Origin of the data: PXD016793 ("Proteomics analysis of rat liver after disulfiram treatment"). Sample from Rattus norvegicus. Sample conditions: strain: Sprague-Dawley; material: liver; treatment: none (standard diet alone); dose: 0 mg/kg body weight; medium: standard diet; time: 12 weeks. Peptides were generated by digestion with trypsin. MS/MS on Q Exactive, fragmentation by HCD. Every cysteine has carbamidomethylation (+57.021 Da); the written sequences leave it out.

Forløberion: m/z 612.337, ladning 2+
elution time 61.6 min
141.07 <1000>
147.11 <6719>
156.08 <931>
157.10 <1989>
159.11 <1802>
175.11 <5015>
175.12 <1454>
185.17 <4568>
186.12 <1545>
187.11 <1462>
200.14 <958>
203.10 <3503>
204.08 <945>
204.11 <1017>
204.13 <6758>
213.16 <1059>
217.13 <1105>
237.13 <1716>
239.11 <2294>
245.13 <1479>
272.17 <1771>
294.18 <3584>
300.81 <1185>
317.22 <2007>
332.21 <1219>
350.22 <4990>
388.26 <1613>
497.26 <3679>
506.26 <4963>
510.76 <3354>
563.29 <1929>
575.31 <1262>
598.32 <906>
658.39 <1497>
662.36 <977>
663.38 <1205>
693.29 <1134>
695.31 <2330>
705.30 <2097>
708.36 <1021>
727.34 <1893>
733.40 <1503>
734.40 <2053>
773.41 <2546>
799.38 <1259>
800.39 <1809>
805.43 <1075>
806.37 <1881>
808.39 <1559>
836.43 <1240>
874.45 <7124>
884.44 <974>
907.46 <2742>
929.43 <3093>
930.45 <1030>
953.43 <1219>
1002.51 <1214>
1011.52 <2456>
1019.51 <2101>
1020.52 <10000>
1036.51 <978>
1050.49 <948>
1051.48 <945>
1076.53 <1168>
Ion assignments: 147.11 -> y1 +K, 204.13 -> y2 +G, 317.22 -> y3 +L, 388.26 -> y4 +A, 294.18 -> y6^2 +AQ, 658.39 -> y7 +A, 773.41 -> y8 +D, 874.45 -> y9 +T, 1011.52 -> y10 +H, 506.26 -> y10^2, 213.16 -> b2 +LV, 350.22 -> b3 +H, 708.36 -> b7, 836.43 -> b8 +Q, 907.46 -> b9 +A, 186.12 -> y2-H2O, 187.11 -> y2-NH3, 497.26 -> y10-H2O^2, 332.21 -> b3-H2O, 185.17 -> a2, 237.13 -> internal VH, 239.11 -> internal HT
Top candidate: LVHTDAAQALGK
Confidence: 90%
Backbone bonds with an ion: 10 of 11
Protein: Selenocysteine lyase (Scly, Q68FT9)
Taxon: Rattus norvegicus
Precursor neutral mass: 1222.659 Da
Termini: one end was not made by the enzyme
Order not fixed by the main ion series: L1-V2